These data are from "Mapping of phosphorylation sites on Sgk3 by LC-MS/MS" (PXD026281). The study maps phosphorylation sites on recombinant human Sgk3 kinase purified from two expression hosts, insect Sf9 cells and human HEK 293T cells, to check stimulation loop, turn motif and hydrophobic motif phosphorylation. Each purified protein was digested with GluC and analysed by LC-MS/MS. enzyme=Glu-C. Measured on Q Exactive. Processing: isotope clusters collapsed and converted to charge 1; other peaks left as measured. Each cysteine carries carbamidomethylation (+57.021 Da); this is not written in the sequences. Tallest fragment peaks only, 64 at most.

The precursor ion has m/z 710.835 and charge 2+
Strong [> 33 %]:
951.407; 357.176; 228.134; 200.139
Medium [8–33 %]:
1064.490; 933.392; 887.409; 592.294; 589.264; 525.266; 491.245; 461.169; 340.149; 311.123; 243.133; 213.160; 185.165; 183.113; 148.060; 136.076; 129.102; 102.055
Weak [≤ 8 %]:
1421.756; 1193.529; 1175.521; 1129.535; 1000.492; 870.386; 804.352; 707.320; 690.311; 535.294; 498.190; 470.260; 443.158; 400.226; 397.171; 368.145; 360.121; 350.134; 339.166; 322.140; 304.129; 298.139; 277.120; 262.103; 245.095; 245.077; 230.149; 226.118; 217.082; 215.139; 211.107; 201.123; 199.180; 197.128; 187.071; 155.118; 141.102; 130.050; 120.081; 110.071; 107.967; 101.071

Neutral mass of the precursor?
Subtract 1.00728 from the m/z and multiply the result by 2: 1419.655 Da.

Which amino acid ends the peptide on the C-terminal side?
E, that is, glutamate.

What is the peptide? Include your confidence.
NIELPM(ox)DTKTNE
Reliability: 0.99
Runners-up: none

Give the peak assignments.
y1 +E 148.060, y2 +N 262.103, y4 +KT 491.245, y5 +T 592.294, y6 +D 707.320, y8 +PM(ox) 951.407, y9 +L 1064.490, y10 +E 1193.529, b2 +NI 228.134, b3 +E 357.176, b4 +L 470.260, y1-H2O 130.050, y2-NH3 245.077, y8-CH4SO 887.409, y8-H2O 933.392, y9-CH4SO 1000.492, y10-CH4SO 1129.535, y10-H2O 1175.521, b2-NH3 211.107, b3-H2O 339.166, b3-NH3 340.149, a2 200.139, int IE-CO 215.139, int DT 217.082, int TK 230.149, int IE 243.133, int PM(ox) 245.095, int PM(ox)D 360.121, int PM(ox)DT 461.169, int PM(ox)DTK 589.264, int PM(ox)DTKT 690.311, imm. E 102.055

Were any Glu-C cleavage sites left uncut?
Missed cleavages: 1; C-terminal to E3.

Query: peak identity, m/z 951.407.
Assignment for m/z 951.407: y8, i.e. the last 8 residues (PMDTKTNE), charge 1+.